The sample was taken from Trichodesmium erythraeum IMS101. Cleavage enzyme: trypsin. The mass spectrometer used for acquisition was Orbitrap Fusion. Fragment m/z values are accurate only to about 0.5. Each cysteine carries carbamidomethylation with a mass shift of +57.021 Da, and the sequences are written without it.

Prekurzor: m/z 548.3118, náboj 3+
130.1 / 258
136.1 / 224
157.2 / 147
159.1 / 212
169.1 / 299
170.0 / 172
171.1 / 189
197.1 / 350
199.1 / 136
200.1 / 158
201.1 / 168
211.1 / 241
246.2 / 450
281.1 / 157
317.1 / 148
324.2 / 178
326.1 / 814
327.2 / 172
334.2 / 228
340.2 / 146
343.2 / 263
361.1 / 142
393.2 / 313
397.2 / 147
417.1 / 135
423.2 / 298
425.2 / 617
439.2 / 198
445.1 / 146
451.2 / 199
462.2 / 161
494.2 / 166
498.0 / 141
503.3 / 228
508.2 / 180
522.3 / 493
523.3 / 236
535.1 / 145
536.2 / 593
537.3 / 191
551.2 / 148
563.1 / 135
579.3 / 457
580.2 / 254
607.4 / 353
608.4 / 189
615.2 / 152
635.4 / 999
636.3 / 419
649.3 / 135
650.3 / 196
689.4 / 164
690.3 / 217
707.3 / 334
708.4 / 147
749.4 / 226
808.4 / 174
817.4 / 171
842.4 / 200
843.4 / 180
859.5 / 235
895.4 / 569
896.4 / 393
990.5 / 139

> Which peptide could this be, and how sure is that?
VPVEPLLSTQWFVK
P(correct): 0.99

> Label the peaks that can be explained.
* 159.1 = imm W
* 169.1 = a2+
* 197.1 = b2+
* 246.2 = y2+
* 393.2 = y3+
* 397.2 = a4+
* 425.2 = b4+
* 494.2 = a5+
* 522.3 = b5+
* 579.3 = y4+
* 607.4 = a6+
* 635.4 = b6+
* 636.3 = b6+ iso1
* 689.4 = y5-H2O+
* 707.3 = y5+
* 708.4 = y5+ iso1
* 749.4 = b13++
* 808.4 = y6+
* 817.4 = b8-H2O+
* 895.4 = y7+
* 896.4 = y7+ iso1

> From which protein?
Valine--tRNA ligase (valS, Q10YZ0), residues 354 to 367.